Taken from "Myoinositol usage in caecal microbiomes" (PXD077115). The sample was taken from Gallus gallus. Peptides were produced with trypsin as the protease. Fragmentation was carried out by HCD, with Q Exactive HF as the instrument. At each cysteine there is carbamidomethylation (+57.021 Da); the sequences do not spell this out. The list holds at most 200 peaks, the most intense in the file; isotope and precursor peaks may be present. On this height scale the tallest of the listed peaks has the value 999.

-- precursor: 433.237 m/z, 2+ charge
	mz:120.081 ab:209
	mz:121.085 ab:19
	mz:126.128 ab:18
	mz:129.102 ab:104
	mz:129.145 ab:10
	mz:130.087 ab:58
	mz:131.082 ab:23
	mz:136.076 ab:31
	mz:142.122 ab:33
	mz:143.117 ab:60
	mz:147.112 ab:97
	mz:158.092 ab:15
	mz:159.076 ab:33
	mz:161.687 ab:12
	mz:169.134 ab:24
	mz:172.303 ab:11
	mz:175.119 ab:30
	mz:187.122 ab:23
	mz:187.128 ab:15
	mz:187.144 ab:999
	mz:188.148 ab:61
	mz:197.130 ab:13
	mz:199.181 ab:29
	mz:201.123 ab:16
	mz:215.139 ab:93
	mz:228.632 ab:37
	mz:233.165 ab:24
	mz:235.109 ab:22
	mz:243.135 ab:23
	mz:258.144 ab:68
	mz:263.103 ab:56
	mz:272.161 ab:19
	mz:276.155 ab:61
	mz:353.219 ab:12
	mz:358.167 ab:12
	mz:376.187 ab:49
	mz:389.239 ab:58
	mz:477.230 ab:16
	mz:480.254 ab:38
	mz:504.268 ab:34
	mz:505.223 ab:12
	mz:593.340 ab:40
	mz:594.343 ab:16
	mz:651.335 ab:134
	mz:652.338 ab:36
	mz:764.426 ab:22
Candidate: TLFDLEK - 0.99
Modified residues: none; Molecular formula: C40H64N8O13; Explained intensity: 79%; Cleavages seen: 6 of 6; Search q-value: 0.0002; Protein match: Unconventional myosin-Ia (MYO1A, P47807); Protein positions: 688-694; Order not fixed by the main ion series: none
Ions assigned:
mz,ion
147.112,y1
276.155,y2
389.239,y3
504.268,y4
651.335,y5
764.426,y6
215.139,b2
477.230,b4
129.102,y1-H2O
130.087,y1-NH3
258.144,y2-H2O
197.130,b2-H2O
187.144,a2
235.109,int(FD-CO)
243.135,int(LE)
263.103,int(FD)
376.187,int(LFD)
120.081,immonium F
121.085,immonium F M+1
188.148,a2 M+1
652.338,y5 M+1